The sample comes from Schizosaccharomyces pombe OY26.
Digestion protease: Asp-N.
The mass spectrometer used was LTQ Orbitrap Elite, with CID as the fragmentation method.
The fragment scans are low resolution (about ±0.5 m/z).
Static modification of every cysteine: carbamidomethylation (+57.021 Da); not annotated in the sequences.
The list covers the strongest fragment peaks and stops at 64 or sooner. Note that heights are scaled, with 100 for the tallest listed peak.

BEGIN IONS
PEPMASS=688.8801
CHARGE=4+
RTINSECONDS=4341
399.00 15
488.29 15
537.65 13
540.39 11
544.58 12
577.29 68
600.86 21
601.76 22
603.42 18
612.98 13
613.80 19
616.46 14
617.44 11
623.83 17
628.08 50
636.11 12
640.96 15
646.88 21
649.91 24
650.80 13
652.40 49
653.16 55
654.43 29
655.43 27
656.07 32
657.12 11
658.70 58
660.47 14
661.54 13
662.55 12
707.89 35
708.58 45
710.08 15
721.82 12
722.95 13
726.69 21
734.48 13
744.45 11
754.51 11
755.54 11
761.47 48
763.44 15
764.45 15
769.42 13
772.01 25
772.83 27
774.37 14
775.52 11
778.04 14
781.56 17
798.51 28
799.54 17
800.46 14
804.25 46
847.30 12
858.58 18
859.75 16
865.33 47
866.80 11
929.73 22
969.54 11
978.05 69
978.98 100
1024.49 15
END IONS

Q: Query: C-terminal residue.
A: Alanine, written A.

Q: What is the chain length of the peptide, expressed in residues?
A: A total of 23 residues.

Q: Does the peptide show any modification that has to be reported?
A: None.

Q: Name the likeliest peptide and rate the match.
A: DEVKNVLPEWKVDLTKNQKERIA, 0.99

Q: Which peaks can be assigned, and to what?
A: 488.29 [y4]; 616.46 [y5]; 744.45 [y6]; 858.58 [y7]; 658.70 [y11 2+]; 707.89 [y12 2+]; 772.01 [y13 2+]; 865.33 [y14 2+]; 577.29 [y14 3+]; 929.73 [y15 2+]; 978.05 [y16 2+]; 652.40 [y16 3+]; 761.47 [y19 3+]; 798.51 [b7]; 1024.49 [b9]; 799.54 [b7 M+1]

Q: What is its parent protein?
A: Probable coatomer subunit beta' (sec27, O42937), residues 764 to 786.

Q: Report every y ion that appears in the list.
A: y4, y5, y6, y7, y11, y12, y13, y14, y15, y16 and y19.

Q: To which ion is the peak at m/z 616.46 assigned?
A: For m/z 616.46, the assignment is y5: the last 5 residues (KERIA), charge 1+.

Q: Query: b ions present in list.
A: b7 and b9.